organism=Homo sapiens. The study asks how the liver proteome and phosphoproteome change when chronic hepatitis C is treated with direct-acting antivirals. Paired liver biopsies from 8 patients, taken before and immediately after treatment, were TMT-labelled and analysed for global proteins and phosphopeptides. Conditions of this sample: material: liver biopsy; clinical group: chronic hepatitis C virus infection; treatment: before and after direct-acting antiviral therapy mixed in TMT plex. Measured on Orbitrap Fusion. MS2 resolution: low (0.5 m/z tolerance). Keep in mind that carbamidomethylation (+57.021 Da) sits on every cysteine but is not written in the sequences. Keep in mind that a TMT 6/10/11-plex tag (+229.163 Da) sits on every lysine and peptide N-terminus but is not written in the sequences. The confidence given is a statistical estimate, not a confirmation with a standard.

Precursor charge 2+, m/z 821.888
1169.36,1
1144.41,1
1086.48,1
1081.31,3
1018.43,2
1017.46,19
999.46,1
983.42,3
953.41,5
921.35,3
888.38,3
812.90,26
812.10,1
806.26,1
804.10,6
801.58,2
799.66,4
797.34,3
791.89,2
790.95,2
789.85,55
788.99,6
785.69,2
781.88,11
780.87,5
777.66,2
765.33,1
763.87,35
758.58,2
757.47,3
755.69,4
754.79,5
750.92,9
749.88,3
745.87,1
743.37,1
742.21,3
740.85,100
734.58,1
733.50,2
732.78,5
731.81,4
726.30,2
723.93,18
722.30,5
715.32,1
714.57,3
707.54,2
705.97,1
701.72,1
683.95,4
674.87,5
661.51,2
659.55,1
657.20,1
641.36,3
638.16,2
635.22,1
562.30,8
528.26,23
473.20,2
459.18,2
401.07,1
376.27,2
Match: SAAS(+79.97)PVVSSM(+15.99)PER, probability 98%
Elemental formula: C62[13C]4H113N17[15N]O26PS; Theoretical neutral mass: 1641.7636 Da; Protein: Protein SON (SON, P18583); Residues: 1766-1778; Observed mass: 1641.761 Da; Stretches of unproven order: S1-A3, P5-V7, S8-R13
Fragment annotation:
ion	m/z
y6	722.30
y9	1017.46
b3	459.18
b7	921.35
y10-H3PO4	1086.48
b4-H3PO4	528.26
precursor-H2O++	812.90
y9 iso1	1018.43